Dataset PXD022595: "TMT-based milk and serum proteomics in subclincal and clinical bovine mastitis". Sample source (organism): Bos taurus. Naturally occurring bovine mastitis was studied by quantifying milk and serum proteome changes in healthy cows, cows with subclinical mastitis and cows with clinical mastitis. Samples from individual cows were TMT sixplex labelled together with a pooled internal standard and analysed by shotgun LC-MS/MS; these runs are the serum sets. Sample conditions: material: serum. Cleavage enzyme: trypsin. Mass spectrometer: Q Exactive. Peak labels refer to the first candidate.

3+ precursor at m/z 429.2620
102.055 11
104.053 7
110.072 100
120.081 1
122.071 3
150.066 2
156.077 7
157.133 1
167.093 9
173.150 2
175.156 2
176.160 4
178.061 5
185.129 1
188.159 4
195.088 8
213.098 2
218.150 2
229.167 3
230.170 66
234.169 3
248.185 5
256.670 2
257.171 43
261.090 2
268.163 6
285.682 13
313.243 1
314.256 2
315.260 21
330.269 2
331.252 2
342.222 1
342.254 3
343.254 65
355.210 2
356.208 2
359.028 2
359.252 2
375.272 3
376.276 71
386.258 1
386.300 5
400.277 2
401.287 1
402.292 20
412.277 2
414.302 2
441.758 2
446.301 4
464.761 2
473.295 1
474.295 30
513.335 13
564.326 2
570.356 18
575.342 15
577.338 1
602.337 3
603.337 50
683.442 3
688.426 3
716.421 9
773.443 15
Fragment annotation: y1 376.276; y2 513.335; y2^2 257.171; y3 570.356; y3^2 285.682; y4 683.442; y4^2 342.222; b1 343.254; b2 474.295; b3 603.337; b4 716.421; b5 773.443; y1-NH3 359.252; a1 315.260; a2 446.301; a3 575.342; a4 688.426; int. GH-CO 167.093; int. GH 195.088; int. ME 261.090; imm(E) 102.055; imm(M) 104.053; imm(H) 110.072; whole tag 230.170
Leading candidate: [TMT6plex]-LMELGHK[TMT6plex]
Confidence: 0.99
PTMs: a TMT 6/10/11-plex tag on the N-terminus and a TMT 6/10/11-plex tag on K7 | Molecular formula: C52[13C]8H102N12[15N]2O14S | Monoisotopic mass: 1284.7630 Da | Error: +0.9 ppm | Matched intensity: 83% | Backbone bonds with an ion: 6 of 6 | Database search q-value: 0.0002 | Species: Bos taurus | Stretches of unproven order: none